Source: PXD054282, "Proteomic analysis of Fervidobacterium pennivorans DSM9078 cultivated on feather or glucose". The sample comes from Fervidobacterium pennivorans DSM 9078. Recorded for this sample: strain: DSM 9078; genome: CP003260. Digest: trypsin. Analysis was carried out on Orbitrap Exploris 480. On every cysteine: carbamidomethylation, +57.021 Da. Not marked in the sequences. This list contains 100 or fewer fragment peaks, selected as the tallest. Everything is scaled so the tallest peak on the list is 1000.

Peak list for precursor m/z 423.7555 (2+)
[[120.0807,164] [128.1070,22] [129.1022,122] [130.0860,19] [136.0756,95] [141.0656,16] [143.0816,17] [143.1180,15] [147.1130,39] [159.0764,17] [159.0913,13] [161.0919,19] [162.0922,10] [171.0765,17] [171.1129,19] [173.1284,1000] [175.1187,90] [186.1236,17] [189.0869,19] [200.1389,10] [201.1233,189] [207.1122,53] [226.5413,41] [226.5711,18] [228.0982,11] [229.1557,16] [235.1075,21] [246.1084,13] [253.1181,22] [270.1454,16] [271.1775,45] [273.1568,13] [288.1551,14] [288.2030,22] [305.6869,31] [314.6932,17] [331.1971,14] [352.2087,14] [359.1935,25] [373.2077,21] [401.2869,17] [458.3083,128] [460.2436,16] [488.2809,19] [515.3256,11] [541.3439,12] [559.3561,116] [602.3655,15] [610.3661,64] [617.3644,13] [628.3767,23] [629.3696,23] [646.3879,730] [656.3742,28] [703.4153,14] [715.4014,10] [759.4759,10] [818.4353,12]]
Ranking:
#1 SLSTGLIR [99%]
Molecular formula: C36H67N11O12
Precursor mass error: -0.7 ppm
Matched intensity: 72%
Cleavages seen: 7 of 7
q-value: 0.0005
Protein: Elongation factor P (efp, H9UAD0)
Position in protein: 43-50
Taxon: Fervidobacterium pennivorans
Neutral mass: 845.496 Da
Explained peaks: 173.1284 a2+; 646.3879 y6+; 201.1233 b2+; 458.3083 y4+; 559.3561 y5+; 175.1187 y1+; 271.1775 y2-NH3+; 359.1935 int. LSTG; 628.3767 y6-H2O+; 288.2030 y2+; 189.0869 int. ST; 171.1129 int. GL; 161.0919 int. ST-CO; 401.2869 y3+; 159.0764 int. TG; 314.6932 y6-H2O++; 171.0765 int. ST-H2O; 141.0656 int. TG-H2O; 270.1454 b3-H2O+; 143.1180 int. GL-CO; 288.1551 b3+; 246.1084 int. STG; 541.3439 y5-H2O+; 228.0982 int. STG-H2O; 759.4759 y7+